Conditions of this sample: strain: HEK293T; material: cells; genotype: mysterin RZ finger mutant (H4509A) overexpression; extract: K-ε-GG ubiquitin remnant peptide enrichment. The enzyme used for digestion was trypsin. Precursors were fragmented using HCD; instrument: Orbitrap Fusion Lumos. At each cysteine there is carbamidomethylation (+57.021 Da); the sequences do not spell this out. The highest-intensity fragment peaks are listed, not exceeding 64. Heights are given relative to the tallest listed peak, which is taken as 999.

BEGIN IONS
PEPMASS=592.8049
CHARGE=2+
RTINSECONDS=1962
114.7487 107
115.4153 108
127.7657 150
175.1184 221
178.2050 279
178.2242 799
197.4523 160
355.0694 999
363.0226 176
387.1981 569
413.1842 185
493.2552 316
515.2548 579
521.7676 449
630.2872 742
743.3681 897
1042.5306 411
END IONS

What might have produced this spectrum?
* AAGK[GG]LDQPDR [99%]

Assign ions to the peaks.
y1: 175.1184
y3: 387.1981
y7++: 493.2552
y4: 515.2548
y8++: 521.7676
y5: 630.2872
y6: 743.3681
y8: 1042.5306

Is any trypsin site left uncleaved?
None were missed.

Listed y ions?
y1, y3, y4, y5, y6, y7 and y8.

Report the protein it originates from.
General transcription factor 3C polypeptide 1 (GTF3C1, Q12789), residues 1532 to 1541.

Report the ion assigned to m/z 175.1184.
m/z 175.1184 corresponds to y1, i.e. the last residue (R), charge 1+.